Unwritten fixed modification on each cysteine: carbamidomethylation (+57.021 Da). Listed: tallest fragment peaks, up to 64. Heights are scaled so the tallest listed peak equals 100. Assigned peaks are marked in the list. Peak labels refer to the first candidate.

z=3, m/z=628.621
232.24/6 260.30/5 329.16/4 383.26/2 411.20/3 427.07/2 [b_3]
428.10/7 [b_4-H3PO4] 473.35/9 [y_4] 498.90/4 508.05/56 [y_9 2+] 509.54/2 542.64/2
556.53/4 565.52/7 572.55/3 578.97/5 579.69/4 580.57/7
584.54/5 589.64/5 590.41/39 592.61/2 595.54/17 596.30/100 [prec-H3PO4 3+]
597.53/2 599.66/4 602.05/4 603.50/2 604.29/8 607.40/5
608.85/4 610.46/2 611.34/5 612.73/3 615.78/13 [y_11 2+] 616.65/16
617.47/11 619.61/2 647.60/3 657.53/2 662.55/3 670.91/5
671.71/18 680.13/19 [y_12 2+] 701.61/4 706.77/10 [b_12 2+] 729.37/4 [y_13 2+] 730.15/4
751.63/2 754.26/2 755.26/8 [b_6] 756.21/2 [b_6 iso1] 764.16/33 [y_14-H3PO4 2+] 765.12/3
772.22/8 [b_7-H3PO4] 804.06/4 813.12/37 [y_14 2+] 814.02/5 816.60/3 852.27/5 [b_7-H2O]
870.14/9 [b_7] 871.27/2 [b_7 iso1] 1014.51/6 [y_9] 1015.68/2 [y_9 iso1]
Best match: CVS(ph)VQTDPTDEVPTKK
Estimated confidence: secure, 99%
Formula: C75H127N20O32PS; Calculated monoisotopic mass: 1882.8384 Da; Share of listed intensity explained: 57%; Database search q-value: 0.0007; From protein: Protein SON (Son, Q9QX47); Neutral mass: 1882.841 Da; Residues whose order the peaks leave open: C1-V2, P8-V12, P13-K16

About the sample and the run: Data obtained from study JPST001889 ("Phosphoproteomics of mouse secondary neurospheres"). Sample organism: Mus musculus. Conditions of this sample: material: secondary neurospheres (neural stem cells). Cleaved with trypsin. Run on LTQ Orbitrap. Low-resolution MS/MS; allow 0.5 m/z on fragment masses.